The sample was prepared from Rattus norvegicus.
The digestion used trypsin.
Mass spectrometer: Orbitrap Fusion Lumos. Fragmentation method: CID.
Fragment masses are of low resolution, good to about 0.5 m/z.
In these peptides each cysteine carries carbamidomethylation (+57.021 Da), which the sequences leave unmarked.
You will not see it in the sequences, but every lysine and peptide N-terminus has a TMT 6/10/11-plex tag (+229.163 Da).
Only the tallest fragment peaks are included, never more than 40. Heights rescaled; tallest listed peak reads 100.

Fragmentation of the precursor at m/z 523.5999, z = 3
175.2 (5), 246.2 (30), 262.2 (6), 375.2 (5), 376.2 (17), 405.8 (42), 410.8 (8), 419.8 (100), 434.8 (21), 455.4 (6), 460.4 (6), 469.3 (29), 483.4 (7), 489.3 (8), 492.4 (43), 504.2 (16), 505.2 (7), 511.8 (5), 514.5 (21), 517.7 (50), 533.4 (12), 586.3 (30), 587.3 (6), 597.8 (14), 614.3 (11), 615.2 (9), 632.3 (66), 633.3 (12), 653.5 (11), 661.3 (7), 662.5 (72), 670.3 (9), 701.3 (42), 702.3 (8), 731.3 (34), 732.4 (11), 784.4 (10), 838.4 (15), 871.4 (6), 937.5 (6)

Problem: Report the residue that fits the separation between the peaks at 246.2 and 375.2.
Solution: Gap of 129.0 observed, consistent with residue mass 129.0 for glutamate (E).

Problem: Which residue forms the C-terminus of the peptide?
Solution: Arginine, i.e. R.

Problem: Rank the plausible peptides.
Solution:
1. NIEDHVQEEAR (99%)

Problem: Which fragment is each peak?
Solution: 175.2 y1 +R; 246.2 y2 +A; 375.2 y3 +E; 504.2 y4 +E; 632.3 y5 +Q; 731.3 y6 +V; 434.8 y7^2+ +H; 492.4 y8^2+ +D; 586.3 b3 +NIE; 701.3 b4 +D; 838.4 b5 +H; 419.8 b5^2+; 937.5 b6 +V; 469.3 b6^2+; 533.4 b7^2+ +Q; 597.8 b8^2+ +E; 662.5 b9^2+ +E; 614.3 y5-H2O; 483.4 y8-H2O^2+; 410.8 b5-H2O^2+; 460.4 b6-H2O^2+; 653.5 b9-H2O^2+; 517.7 precursor-H2O^3+; 505.2 y4 iso1; 587.3 b3 iso1; 633.3 y5 iso1; 702.3 b4 iso1; 732.4 y6 iso1

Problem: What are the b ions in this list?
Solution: b3, b4, b5, b6, b7, b8 and b9.

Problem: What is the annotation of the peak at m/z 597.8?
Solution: Assignment for m/z 597.8: b8^2+, i.e. the first 8 residues (NIEDHVQE), charge 2+.

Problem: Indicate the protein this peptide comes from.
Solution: unspecific monooxygenase (Cyp2c6, Q5EB99), residues 140 to 150; the same sequence is also encoded elsewhere (other genes: 3).